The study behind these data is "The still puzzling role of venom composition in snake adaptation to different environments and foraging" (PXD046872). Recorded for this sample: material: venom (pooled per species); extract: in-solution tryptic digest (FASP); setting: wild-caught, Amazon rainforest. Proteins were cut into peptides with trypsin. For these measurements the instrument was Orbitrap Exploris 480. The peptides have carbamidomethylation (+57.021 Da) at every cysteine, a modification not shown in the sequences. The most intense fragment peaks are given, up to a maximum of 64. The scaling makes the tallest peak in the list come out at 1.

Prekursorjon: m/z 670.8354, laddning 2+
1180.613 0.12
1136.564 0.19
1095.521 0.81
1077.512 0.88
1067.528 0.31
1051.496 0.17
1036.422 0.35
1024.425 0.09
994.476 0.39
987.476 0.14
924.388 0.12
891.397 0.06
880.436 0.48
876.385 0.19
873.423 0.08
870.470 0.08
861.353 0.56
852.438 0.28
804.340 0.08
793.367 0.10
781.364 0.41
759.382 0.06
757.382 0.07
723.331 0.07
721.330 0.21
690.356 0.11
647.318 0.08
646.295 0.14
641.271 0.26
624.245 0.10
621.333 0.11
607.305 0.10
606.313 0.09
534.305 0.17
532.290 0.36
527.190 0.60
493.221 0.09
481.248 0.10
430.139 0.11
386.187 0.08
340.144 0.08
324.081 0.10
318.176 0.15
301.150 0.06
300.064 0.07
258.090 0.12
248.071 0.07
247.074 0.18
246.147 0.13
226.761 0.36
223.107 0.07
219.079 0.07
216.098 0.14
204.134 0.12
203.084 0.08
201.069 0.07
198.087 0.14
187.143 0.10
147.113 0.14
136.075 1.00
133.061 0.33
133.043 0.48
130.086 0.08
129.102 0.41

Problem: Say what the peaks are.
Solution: 133.06 is y1+; 246.15 is y2+; 534.31 is b4+; 621.33 is b5+; 781.36 is b6+; 880.44 is b7+; 994.48 is b8+; 1095.52 is b9+; 1077.51 is b9-H2O+; 852.44 is a7+; 1067.53 is a9+; 133.04 is immonium C(cam); 136.08 is immonium Y

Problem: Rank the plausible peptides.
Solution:
  TRIYSCVNTLN: high